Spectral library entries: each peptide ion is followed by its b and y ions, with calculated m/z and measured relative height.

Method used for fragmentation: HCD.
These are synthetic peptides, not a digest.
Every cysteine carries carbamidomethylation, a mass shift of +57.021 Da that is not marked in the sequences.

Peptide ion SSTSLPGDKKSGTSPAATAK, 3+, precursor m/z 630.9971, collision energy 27
147.113 1 y1+
175.071 2 b2+
218.150 1 y2+
363.151 2 b4+
437.219 1 b9++
476.235 2 b5+
558.325 1 y6+
573.828 3 y12++
630.309 3 b7+
631.341 100 y13++
645.357 1 y7+
659.852 2 y14++
667.333 1 b14++
708.378 48 y15++
764.920 5 y16++
803.426 1 y9+
808.436 8 y17++
837.421 1 b18++
858.960 7 y18++
873.431 1 b9+

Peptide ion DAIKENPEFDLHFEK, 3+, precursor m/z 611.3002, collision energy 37
147.113 19 y1+
187.071 27 b2+
276.155 9 y2+
280.645 6 y4++
300.155 11 b3+
336.172 1 b6++
337.187 6 y5++
384.698 1 b7++
394.701 3 y6++
423.224 34 y3+
428.250 3 b4+
468.235 8 y7++
557.293 15 b5+
560.283 38 y4+
581.282 13 y9++
638.304 3 y10++
671.336 100 b6+
673.367 32 y5+
766.873 5 y12++
768.389 2 b7+
788.394 27 y6+
823.415 2 y13++
897.431 9 b8+
935.462 40 y7+
1064.505 7 y8+
1159.527 3 b10+
1161.557 11 y9+
1275.600 1 y10+
1404.643 1 y11+

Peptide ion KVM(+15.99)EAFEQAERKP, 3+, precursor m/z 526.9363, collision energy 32
116.071 63 y1+
200.637 20 y3++
228.171 8 b2+
244.166 6 y2+
252.628 4 b4++
265.158 2 y4++
288.147 8 b5++
300.677 14 y5++
361.681 3 b6++
364.706 15 y6++
375.206 6 b3+
400.267 16 y3+
426.202 12 b7++
429.227 11 y7++
490.231 2 b8++
502.762 7 y8++
504.249 20 b4+
525.750 2 b9++
529.309 48 y4+
538.280 8 y9++
575.286 68 b5+
600.346 100 y5+
602.801 7 y10++
668.322 7 b11++
676.319 24 y11++
722.354 50 b6+
725.853 15 y12++
728.405 50 y6+
732.369 30 b12++
851.397 26 b7+
857.448 15 y7+
979.455 4 b8+
1004.516 5 y8+
1075.553 3 y9+
1204.596 2 y10+

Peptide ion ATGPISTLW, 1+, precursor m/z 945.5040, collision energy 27
173.092 2 b2+
205.097 10 y1+
230.114 2 b3+
318.181 19 y2+
327.166 14 b4+
419.229 4 y3+
440.250 100 b5+
506.261 21 y4+
527.282 39 b6+
619.345 2 y5+
628.330 53 b7+
716.398 39 y6+
741.414 85 b8+
773.419 49 y7+
874.467 3 y8+

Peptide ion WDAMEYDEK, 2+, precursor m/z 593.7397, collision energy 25
147.113 6 y1+
276.155 35 y2+
302.114 47 b2+
373.151 21 b3+
391.182 8 y3+
443.187 1 y7++
504.191 3 b4+
554.246 17 y4+
633.234 3 b5+
683.288 32 y5+
796.297 1 b6+
814.329 34 y6+
885.366 100 y7+
911.324 5 b7+
1000.393 59 y8+
1040.367 2 b8+

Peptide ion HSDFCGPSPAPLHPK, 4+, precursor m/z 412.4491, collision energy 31
147.113 17 y1+
225.098 31 b2+
244.166 49 y2+
296.184 24 y5++
315.184 9 y9+++
331.703 3 y6++
340.125 94 b3+
380.229 40 y7++
381.224 23 y3+
401.153 2 b7++
423.745 3 y8++
444.669 3 b8++
472.272 3 y9++
487.194 52 b4+
494.309 8 y4+
591.361 100 y5+
647.224 8 b5+
662.398 29 y6+
704.246 28 b6+
759.451 37 y7+
846.483 18 y8+

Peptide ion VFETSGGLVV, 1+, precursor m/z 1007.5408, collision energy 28
217.155 7 y2+
247.144 25 b2+
376.187 20 b3+
477.234 12 b4+
531.314 4 y6+
564.266 6 b5+
621.288 6 b6+
632.361 10 y7+
678.309 55 b7+
761.404 7 y8+
791.393 100 b8+
890.462 42 b9+